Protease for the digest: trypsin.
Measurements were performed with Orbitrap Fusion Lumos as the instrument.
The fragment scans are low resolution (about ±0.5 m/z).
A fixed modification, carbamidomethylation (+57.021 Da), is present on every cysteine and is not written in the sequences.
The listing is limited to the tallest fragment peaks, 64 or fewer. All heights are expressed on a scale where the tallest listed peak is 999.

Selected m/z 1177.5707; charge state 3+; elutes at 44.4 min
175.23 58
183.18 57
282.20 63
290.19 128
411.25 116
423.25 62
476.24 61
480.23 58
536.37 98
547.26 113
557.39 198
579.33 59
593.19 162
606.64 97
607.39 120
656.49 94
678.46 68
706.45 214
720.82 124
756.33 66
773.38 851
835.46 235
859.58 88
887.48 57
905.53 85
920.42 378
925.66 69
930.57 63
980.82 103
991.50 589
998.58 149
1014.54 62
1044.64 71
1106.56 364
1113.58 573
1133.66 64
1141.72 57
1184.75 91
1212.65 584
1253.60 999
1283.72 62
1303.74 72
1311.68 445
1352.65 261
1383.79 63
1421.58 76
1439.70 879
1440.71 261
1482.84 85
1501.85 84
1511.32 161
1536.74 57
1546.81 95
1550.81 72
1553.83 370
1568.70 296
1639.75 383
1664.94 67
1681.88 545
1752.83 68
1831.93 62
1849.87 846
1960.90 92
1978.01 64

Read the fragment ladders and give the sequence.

At charge 3+, a precursor m/z of 1177.5707 gives a neutral mass of 3529.690 Da.

With water plus a proton (19.018) as the starting point, the y ladder from the C-terminus reads:
y1 175.23: +156.21 = R
y2 290.19: +114.96 = D
y(n) 476.24: +186.05 = possibly W, or A + D, or E + G, or S + V (order not shown)
y(n) 547.26: +71.02 = A
y(n) 773.38: +226.12 = possibly E + P, or L/I + L/I (order not shown)
y(n) 920.42: +147.04 = F
y(n) 991.50: +71.08 = A
y(n) 1106.56: +115.06 = D
y(n) 1253.60: +147.04 = F
y(n) 1352.65: +99.05 = V
y(n) 1439.70: +87.05 = S
y(n) 1568.70: +129.00 = E
y(n) 1639.75: +71.05 = A
y(n) 1752.83: +113.08 = L/I
y(n) 1849.87: +97.04 = P
y(n) 1978.01: +128.14 = K/Q
Step from the final y ion to the whole peptide (MH+): 1552.69 = an unresolved gap

The b ions, taken from the N-terminus, build up from a proton (1.007):
b(n) 423.25: +422.24 = an unresolved gap
b(n) 536.37: +113.12 = L/I
b(n) 706.45: +170.08 = possibly A + V, or G + L/I (order not shown)
b(n) 835.46: +129.01 = E
b(n) 998.58: +163.12 = Y
b(n) 1113.58: +115.00 = D
b(n) 1212.65: +99.07 = V
b(n) 1311.68: +99.03 = V
b(n) 1553.83: +242.15 = possibly E + L/I, or K/Q + N (order not shown)
b(n) 1681.88: +128.05 = K/Q

Reading, N- to C-terminus: <422.24>L<170.08>EYDVV<242.15>(K/Q)PLAESVFDAF<226.12>A<186.05>DR (unresolved stretches are given as masses). L stands for leucine or isoleucine, which have the same mass.

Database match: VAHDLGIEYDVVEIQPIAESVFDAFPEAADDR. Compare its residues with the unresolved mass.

The gap of 422.24 is VAHD, calculated 422.191.
The gap of 170.08 is GI, calculated 170.106.
The gap of 242.15 is EI, calculated 242.127.
The gap of 226.12 is PE, calculated 226.095.
The gap of 186.05 is AD, calculated 186.064.
Its calculated mass is 3529.689 Da, and the precursor gives 3529.690.

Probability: 0.99
Peak annotations: 175.23 is y1 +R; 290.19 is y2 +D; 476.24 is y4 +AD; 547.26 is y5 +A; 773.38 is y7 +PE; 920.42 is y8 +F; 991.50 is y9 +A; 1106.56 is y10 +D; 1253.60 is y11 +F; 1352.65 is y12 +V; 1439.70 is y13 +S; 1568.70 is y14 +E; 1639.75 is y15 +A; 1752.83 is y16 +I; 1849.87 is y17 +P; 925.66 is y17^2; 1978.01 is y18 +Q; 423.25 is b4; 536.37 is b5 +L; 706.45 is b7 +GI; 835.46 is b8 +E; 998.58 is b9 +Y; 1113.58 is b10 +D; 557.39 is b10^2; 1212.65 is b11 +V; 606.64 is b11^2; 1311.68 is b12 +V; 656.49 is b12^2; 1553.83 is b14 +EI; 1681.88 is b15 +Q; 756.33 is y7-NH3; 1421.58 is y13-H2O; 1550.81 is y14-H2O; 1831.93 is y17-H2O; 1960.90 is y18-NH3; 1664.94 is b15-NH3; 678.46 is a7; 1283.72 is a12; 720.82 is b13^2 or y13^2; 980.82 is y18-H2O^2 or y18-NH3^2